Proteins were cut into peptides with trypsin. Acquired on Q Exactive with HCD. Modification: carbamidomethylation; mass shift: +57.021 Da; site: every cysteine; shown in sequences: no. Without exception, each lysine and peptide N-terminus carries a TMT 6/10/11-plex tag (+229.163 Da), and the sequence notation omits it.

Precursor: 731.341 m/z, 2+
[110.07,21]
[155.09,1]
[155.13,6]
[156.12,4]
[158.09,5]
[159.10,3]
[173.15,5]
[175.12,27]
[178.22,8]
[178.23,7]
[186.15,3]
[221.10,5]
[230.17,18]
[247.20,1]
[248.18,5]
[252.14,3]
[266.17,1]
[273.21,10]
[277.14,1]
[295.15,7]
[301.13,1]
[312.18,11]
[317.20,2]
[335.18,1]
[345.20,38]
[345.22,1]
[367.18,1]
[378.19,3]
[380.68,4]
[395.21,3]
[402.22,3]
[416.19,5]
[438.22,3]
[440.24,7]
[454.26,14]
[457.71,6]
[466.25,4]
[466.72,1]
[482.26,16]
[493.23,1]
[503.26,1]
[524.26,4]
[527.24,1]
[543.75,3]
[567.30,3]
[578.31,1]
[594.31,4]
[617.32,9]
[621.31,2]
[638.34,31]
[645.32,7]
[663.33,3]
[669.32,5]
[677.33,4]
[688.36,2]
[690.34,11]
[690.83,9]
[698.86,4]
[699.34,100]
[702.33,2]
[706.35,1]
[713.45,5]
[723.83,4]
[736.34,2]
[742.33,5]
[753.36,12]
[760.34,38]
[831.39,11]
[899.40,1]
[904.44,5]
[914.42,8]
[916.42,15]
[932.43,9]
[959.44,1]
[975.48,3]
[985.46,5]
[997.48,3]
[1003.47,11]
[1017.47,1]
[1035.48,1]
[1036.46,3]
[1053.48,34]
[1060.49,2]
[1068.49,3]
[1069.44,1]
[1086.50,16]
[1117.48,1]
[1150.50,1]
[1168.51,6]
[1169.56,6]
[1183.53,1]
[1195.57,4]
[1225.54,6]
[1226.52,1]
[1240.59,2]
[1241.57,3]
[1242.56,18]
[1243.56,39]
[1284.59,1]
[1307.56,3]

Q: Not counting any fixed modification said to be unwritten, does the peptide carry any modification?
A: Yes. Modification list: oxidation on M8.

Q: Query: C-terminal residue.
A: Arginine, written R.

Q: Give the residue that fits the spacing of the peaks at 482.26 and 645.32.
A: Measured gap 163.06 versus residue mass 163.06: a match to tyrosine (Y).

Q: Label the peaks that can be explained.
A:
  175.12 y1
  312.18 y2
  702.33 y6
  1117.48 y9
  345.20 b1
  482.26 b2
  645.32 b3
  760.34 b4
  831.39 b5
  416.19 b5++
  932.43 b6
  466.72 b6++
  1003.47 b7
  1150.50 b8
  158.09 y1-NH3
  295.15 y2-NH3
  395.21 y3-CH4SO
  466.25 y4-CH4SO
  567.30 y5-CH4SO
  638.34 y6-CH4SO
  753.36 y7-CH4SO
  916.42 y8-CH4SO
  1053.48 y9-CH4SO
  742.33 b4-H2O
  914.42 b6-H2O
  457.71 b6-H2O++
  985.46 b7-H2O
  493.23 b7-H2O++
  1086.50 b8-CH4SO
  317.20 a1
  454.26 a2
  617.32 a3
  904.44 a6
  975.48 a7
  699.34 precursor-CH4SO++
  110.07 Imm-H
  230.17 whole tag

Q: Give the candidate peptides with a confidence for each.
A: DHYDATAM(+15.99)HR
Chance of being right: 99%

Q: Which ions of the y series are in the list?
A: y1, y2, y6 and y9.

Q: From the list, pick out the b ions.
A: b1, b2, b3, b4, b5, b6, b7 and b8.

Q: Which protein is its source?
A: 26S proteasome non-ATPase regulatory subunit 10 (Psmd10, A0A8I5ZXW8), residues 136 to 145.

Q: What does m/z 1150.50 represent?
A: m/z 1150.50 is due to b8, that is, the first 8 residues (DHYDATAM), charge 1+.